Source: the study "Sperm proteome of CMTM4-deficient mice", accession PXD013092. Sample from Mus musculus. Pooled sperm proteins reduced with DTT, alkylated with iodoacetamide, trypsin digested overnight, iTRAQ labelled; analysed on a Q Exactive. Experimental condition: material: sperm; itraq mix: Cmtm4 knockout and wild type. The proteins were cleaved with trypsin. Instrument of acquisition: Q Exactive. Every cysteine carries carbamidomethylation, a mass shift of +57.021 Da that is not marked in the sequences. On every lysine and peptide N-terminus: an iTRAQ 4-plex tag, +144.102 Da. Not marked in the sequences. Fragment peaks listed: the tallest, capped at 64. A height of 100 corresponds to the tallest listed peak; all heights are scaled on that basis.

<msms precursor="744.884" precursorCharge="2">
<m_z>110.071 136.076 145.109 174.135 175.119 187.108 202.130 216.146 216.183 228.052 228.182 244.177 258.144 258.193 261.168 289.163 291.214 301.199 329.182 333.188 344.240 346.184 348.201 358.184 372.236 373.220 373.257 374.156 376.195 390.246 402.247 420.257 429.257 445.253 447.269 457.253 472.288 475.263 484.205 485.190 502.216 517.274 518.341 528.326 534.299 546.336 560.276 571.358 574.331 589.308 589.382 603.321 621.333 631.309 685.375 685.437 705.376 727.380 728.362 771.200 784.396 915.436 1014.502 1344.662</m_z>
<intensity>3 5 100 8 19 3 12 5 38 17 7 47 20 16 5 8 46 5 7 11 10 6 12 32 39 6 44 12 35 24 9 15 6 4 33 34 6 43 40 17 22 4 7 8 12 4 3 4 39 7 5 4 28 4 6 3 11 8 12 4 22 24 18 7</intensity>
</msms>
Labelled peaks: Y immonium = 136.076, tag ion = 145.109, a1+ = 174.135, b1+ = 202.130, a2+ = 261.168, b2+ = 289.163, y1+ = 291.214, a3+ = 348.201, b3-H2O+ = 358.184, b3+ = 376.195, y2-H2O+ = 402.247, y2+ = 420.257, a4+ = 447.269, b4-H2O+ = 457.253, b4+ = 475.263, y3-NH3+ = 517.274, y3+ = 534.299, a5+ = 546.336, b5+ = 574.331, y4-H2O+ = 603.321, y4+ = 621.333, b6+ = 705.376, y5+ = 784.396, y6+ = 915.436, y7+ = 1014.502
Putative peptide: GSSVVMYSNEK, 99%
Explained intensity: 52% | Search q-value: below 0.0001 | Protein's organism: Mus musculus | Order not shown by the fragments: none